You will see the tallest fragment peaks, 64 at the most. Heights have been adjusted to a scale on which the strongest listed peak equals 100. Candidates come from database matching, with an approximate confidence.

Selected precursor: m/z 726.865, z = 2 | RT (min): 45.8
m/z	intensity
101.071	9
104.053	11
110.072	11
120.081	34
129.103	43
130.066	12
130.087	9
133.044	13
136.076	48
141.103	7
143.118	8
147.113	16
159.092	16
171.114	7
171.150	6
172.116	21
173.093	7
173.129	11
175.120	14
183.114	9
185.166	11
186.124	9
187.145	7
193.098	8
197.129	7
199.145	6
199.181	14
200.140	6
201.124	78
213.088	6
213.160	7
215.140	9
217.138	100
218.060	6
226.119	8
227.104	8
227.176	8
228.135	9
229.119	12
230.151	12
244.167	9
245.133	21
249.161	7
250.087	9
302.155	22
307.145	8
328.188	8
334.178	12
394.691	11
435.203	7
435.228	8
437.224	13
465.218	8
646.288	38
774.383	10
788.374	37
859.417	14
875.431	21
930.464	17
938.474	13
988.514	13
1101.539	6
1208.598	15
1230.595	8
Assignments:
250.087 → y2 +C[Carbamidomethyl]A
646.288 → y6
774.383 → y7 +K
875.431 → y8 +T
988.514 → y9 +I
1208.598 → y11 +GY
245.133 → b2 +MI
302.155 → b3 +G
465.218 → b4 +Y
217.138 → a2
437.224 → a4
334.178 → internal IGY
435.228 → internal GYIT
104.053 → imm(M)
133.044 → imm(C(cam))
136.076 → imm(Y)
Top hit: MIGYITKPELGC[Carbamidomethyl]A [near certain]
Modified residues: carbamidomethylation on C12
Formula: C64H105N15O19S2
Backbone bonds with an ion: 7 of 12
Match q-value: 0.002
Specificity: one end was not made by the enzyme
Stretches of unproven order: M1-I2, P8-G11, C12-A13

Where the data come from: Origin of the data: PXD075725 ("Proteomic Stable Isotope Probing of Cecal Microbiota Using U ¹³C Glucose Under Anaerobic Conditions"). Sample details: organism: mouse cecal microbiota; treatment: 100% U-13C glucose labelling; medium: deoxygenated M9 medium with 0.3 g/L sodium thioglycolate; setting: anaerobic incubation. The enzyme used for digestion was trypsin. Instrument: Orbitrap Fusion Lumos; fragmentation: HCD.